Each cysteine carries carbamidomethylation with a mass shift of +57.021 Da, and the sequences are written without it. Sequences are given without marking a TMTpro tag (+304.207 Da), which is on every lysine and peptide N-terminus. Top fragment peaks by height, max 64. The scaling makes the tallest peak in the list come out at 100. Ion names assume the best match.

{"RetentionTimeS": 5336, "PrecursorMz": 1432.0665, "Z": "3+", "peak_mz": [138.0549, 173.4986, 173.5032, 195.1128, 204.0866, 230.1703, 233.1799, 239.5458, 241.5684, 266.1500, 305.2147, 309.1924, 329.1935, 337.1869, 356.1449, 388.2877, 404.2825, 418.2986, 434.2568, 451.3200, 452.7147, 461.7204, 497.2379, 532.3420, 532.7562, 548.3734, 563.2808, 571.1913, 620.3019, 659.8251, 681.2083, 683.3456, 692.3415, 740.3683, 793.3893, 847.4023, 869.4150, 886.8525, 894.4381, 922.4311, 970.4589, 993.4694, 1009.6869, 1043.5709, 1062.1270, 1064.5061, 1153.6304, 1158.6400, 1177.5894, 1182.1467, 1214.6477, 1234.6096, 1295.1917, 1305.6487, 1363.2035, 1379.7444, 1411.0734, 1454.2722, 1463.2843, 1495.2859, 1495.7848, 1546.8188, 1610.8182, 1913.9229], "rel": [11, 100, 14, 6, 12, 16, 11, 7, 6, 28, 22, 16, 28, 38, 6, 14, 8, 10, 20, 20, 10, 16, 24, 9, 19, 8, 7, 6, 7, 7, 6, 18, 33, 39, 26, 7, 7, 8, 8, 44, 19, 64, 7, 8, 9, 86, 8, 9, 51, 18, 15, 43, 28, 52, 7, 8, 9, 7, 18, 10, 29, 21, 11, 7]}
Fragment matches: y3 329.1935; y7 683.3456; y8 740.3683; y9 869.4150; y10 970.4589; y16 1610.8182; y27++ 1495.2859; b1 434.2568; b3 692.3415; b4 793.3893; b5 922.4311; b6 993.4694; b7 1064.5061; b8 1177.5894; b9 1234.6096; b10 1305.6487; y16-CH4SO 1546.8188; y27-CH4SO++ 1463.2843; a5 894.4381; internal PP 195.1128; internal APP 266.1500; internal APPA 337.1869; internal PPAAPE 563.2808; whole tag 305.2147; y27++ iso1 1495.7848
Best hit: EEETEAAIGAPPAAPEGPETKPVLM[Oxidation]ALTEGPGAEGPR (confidence 0.90)
Modifications: oxidation on M25 | Precursor error: -4.5 ppm | Matched intensity: 58% | Backbone bonds with an ion: 15 of 36 | Residues whose order the peaks leave open: P11-K21, P22-L27, P31-E34, G35-R37

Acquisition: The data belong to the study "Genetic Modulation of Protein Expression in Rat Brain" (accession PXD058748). The biological source of the sample is Rattus norvegicus. The sample: material: whole brain. Protease for the digest: trypsin. Peptides were fragmented with HCD and the spectra were recorded on Orbitrap Fusion.